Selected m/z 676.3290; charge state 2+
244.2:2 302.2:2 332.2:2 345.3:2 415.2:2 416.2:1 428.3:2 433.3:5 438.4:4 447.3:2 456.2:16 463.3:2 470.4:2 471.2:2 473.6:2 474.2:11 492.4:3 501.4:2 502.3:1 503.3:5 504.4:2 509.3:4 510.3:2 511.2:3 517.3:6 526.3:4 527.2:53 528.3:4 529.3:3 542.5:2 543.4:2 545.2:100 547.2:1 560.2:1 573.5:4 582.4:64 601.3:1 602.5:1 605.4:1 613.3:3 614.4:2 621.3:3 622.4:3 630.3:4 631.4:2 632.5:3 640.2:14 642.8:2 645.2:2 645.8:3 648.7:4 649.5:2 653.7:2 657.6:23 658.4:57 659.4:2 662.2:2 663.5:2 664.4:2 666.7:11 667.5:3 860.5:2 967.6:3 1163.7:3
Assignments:
967.6 y8
1163.7 y10
582.4 y10 2+
860.5 b8
474.2 y4-H2O
ID: GMPVTNFISEEK, probability 0.80; or anything else, probability 0.20

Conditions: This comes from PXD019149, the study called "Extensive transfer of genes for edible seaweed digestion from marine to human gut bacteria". Organism(s): Bacteroides thetaiotaomicron. Experimental condition: strain: 3731. The proteins underwent trypsin digestion. For these measurements the instrument was LTQ Orbitrap Classic. The fragment scans are low resolution (about ±0.5 m/z).